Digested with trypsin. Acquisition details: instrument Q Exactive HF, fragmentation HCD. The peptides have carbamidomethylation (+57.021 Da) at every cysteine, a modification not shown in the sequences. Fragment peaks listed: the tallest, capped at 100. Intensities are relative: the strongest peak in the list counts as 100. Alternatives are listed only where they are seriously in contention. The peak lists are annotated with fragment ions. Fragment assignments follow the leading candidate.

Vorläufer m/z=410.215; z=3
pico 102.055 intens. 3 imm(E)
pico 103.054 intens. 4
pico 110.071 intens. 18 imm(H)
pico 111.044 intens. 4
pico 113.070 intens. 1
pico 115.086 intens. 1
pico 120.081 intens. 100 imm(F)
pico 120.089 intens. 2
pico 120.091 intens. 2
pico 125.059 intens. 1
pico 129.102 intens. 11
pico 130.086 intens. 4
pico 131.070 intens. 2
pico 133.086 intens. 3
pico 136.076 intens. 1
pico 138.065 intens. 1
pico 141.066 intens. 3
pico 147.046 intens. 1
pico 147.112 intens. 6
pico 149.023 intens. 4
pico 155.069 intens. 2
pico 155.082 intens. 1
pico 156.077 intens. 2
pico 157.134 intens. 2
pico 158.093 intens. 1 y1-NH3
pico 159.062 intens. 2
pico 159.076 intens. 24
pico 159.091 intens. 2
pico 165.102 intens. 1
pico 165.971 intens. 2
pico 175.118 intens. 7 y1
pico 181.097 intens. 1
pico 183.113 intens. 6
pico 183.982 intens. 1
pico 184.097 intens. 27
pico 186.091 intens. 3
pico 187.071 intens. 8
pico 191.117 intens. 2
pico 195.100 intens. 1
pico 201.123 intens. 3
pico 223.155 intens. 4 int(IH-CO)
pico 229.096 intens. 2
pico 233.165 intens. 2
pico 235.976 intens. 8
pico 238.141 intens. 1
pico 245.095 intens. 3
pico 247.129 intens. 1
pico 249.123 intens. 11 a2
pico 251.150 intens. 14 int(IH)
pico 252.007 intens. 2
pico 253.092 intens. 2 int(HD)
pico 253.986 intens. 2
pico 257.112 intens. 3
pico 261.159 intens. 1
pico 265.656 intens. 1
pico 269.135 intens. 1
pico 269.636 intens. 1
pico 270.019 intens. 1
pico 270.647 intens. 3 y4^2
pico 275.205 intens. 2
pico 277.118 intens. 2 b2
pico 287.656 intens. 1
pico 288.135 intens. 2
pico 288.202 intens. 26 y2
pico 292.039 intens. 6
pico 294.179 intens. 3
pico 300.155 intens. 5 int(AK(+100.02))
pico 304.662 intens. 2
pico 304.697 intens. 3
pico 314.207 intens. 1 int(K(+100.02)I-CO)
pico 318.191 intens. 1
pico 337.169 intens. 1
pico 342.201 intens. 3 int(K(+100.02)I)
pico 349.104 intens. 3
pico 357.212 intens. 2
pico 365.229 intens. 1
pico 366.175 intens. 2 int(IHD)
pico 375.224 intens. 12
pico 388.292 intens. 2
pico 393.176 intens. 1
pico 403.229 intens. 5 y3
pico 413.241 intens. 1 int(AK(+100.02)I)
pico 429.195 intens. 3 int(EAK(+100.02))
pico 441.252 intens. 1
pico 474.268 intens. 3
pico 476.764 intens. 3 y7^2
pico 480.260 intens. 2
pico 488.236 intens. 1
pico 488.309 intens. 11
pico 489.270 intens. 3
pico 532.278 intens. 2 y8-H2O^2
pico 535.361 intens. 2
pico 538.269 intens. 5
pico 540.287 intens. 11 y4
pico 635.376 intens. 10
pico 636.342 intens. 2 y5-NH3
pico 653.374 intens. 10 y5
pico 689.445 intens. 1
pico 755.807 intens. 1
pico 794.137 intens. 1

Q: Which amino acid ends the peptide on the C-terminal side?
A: The residue is arginine (R).

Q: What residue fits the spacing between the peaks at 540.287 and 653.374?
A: The match is leucine or isoleucine (L/I): gap 113.087, residue mass 113.084.

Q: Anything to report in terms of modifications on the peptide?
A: The answer is yes: succinylation on K4.

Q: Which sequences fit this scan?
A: FEAK(+100.02)IHDLR (0.99)

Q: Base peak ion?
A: m/z 120.081 is imm(F): the immonium ion of phenylalanine.

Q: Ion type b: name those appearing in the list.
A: b2.

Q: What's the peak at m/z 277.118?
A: m/z 277.118 = b2; the first 2 residues (FE), charge 1+.